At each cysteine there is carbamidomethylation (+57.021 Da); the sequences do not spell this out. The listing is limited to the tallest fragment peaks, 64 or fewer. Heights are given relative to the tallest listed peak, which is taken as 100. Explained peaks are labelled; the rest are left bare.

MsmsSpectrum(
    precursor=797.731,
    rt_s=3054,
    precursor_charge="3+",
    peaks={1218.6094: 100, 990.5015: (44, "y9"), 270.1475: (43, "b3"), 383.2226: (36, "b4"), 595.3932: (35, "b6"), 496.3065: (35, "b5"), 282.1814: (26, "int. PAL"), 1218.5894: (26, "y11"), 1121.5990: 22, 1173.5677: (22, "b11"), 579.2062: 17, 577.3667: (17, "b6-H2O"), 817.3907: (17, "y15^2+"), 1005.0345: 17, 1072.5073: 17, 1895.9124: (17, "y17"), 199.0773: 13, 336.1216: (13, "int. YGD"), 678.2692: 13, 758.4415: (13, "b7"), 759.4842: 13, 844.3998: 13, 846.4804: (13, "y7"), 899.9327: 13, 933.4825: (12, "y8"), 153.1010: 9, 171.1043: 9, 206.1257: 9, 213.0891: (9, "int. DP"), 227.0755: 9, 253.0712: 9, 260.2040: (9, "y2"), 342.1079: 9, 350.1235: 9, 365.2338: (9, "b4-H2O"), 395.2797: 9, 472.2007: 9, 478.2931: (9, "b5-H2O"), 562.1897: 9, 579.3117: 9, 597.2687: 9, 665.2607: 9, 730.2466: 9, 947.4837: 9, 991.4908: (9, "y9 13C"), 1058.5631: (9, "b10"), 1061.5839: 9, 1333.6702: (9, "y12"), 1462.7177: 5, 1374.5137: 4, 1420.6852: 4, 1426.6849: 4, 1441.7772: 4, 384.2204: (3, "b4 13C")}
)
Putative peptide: TPALIVYGDQDPMGSSSFQHLK - 99%
Formula: C106H163N27O34S | Calculated monoisotopic mass: 2390.1576 Da | Matched intensity: 52% | Backbone bonds with an ion: 11 of 21 | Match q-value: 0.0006 | Observed mass: 2390.171 Da

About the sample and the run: For digestion, trypsin was used.